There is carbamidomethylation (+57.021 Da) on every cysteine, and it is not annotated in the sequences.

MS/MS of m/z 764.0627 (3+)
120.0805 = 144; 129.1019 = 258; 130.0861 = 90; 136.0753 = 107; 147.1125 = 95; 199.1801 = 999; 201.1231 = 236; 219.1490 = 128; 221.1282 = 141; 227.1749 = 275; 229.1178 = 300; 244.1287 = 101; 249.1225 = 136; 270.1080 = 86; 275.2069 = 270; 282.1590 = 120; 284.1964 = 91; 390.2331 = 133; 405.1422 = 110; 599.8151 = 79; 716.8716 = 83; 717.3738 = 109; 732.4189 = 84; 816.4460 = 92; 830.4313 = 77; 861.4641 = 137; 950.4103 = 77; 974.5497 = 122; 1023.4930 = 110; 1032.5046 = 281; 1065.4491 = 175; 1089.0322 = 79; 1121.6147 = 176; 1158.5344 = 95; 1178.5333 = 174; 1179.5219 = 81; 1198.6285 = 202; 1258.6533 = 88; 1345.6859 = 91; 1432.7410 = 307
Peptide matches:
1. LLGSMEQVSSHFLEQTLDKK | 99%
Modified residues: none
Elemental formula: C100H164N26O33S
Explained intensity: 71%
Species: Homo sapiens
Fragment annotation: 199.18 [a2], 1432.74 [y12], 229.12 [int LD], 1032.50 [b10], 227.17 [b2], 275.21 [y2], 129.10 [y1-H2O], 201.12 [int LD-CO], 1121.61 [y9], 120.08 [imm. F], 861.46 [y7], 390.23 [y3], 974.55 [y8], 405.14 [int GSME], 1023.49 [y18-H2O^2], 717.37 [y12^2 M+1], 244.13 [int DK], 147.11 [y1], 284.20 [b3], 130.09 [y1-NH3], 732.42 [y6], 716.87 [y12^2], 1089.03 [y19^2], 830.43 [y14^2]

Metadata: The material is from Homo sapiens. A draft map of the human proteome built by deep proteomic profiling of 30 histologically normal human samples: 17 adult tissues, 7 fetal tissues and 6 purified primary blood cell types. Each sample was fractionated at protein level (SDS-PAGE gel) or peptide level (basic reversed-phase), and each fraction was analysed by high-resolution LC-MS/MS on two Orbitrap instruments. Experimental condition: clinical group: histologically normal; time: adult; material: B cells; extract: basic reversed-phase peptide fractionation; method: basic reversed-phase fractionation, LTQ Orbitrap Elite; fraction: 05. The peptides come from proteins digested with trypsin. Tandem mass spectra were obtained by HCD.